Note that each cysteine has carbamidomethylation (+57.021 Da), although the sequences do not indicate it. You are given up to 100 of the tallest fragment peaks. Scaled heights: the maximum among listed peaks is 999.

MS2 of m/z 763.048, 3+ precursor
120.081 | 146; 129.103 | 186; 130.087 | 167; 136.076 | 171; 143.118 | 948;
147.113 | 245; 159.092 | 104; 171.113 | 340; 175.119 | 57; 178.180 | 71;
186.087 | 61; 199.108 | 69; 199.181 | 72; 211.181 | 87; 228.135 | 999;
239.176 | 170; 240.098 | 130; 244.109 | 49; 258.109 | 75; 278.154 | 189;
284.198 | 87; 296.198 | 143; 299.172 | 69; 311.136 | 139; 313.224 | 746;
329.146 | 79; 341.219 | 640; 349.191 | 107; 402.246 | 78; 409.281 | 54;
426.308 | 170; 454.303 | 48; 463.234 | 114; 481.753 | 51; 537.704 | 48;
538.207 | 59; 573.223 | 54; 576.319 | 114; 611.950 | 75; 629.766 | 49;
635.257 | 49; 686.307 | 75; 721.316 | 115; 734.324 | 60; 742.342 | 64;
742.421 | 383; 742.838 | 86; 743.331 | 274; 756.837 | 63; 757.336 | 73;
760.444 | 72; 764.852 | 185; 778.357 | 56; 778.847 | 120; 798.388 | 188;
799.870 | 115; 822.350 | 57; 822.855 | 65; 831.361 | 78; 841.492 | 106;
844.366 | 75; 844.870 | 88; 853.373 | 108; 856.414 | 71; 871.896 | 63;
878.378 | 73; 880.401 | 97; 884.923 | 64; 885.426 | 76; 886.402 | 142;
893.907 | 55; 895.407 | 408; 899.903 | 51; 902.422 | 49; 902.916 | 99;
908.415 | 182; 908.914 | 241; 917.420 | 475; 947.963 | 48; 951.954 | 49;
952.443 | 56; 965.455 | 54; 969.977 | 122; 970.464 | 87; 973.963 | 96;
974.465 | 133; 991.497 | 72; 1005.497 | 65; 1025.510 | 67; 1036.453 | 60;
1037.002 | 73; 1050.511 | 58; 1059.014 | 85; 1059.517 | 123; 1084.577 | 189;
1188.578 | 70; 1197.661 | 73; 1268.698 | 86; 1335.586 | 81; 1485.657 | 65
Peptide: GIGLIPTVNSPGHMDAILNAMK, carrying a calcium ion in place of two protons (+37.947 Da) at an undetermined site
Certainty: 90%
Labelled peaks: y1+ +K 147.113, y2+ +M 278.154, y3+ +A 349.191, y4+ +N 463.234, y5+ +L 576.319, y7+ +AI 760.444, y12+ 1335.586, y17++ 917.420, y18++ +I 973.963, y20++ +GL 1059.014, b2+ +GI 171.113, b3+ +G 228.135, b4+ +L 341.219, b5+ +I 454.303, b16++ 799.870, b17++ +I 856.414, b19++ +LN 969.977, b20++ +A 1005.497, y1-H2O+ 129.103, y1-NH3+ 130.087, y8-H2O+ 895.407, y17-H2O++ 908.415, y17-NH3++ 908.914, y18-NH3++ 965.455, y20-NH3++ 1050.511, a2+ 143.118, a4+ 313.224, a5+ 426.308, int NA 186.087, int PT 199.108, int IGL 284.198, int LNA 299.172, y18++ M+1 974.465, y20++ M+1 1059.517

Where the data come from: For digestion, trypsin was used. How were the spectra acquired? On Orbitrap Fusion Lumos, using HCD.